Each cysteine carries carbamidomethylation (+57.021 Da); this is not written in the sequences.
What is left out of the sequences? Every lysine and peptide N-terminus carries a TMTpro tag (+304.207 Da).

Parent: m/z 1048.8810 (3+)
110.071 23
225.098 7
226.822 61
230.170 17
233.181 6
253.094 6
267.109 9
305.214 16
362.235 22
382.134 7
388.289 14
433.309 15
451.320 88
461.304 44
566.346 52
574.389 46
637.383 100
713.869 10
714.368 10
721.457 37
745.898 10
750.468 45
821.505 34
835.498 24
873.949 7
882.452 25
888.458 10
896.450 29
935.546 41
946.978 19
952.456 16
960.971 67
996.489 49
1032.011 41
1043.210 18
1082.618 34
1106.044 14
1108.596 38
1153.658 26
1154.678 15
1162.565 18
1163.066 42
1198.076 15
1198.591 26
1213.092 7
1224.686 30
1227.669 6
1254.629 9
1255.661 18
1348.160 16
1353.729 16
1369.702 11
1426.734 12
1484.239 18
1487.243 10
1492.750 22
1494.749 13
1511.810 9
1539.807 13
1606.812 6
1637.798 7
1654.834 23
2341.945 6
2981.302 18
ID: GVLFNSGEFNGLDHEAAFNAIADK
Assignment confidence: 99%
Modifications: only the fixed ones
Error: +1.2 ppm
Bond coverage: 21 of 23
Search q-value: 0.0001
Measured neutral mass: 3143.621 Da
Order not shown by the fragments: S6-E8
Ion assignments: 110.071: imm(H), 225.098: internal DH-CO, 253.094: internal DH, 267.109: internal HE, 305.214: intact tag, 362.235: b1, 382.134: internal DHE, 433.309: a2, 451.320: y1, 461.304: b2, 566.346: y2, 574.389: b3, 637.383: y3, 721.457: b4, 745.898: y11++, 750.468: y4, 821.505: y5, 835.498: b5, 888.458: y14++, 896.450: b14++, 935.546: y6, 952.456: b15-NH3++, 960.971: b15++, 996.489: b16++, 1032.011: b17++, 1043.210: precursor-NH3+++, 1082.618: y7, 1108.596: b8, 1153.658: y8, 1162.565: b19++, 1163.066: b19++ 13C, 1198.076: b20++, 1224.686: y9, 1227.669: a9, 1254.629: b21++, 1255.661: b9, 1353.729: y10, 1369.702: b10, 1426.734: b11, 1511.810: a12, 1539.807: b12, 1637.798: b13-NH3, 1654.834: b13

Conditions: Proteolytic enzyme: trypsin. What were the spectra measured on? Orbitrap Fusion Lumos.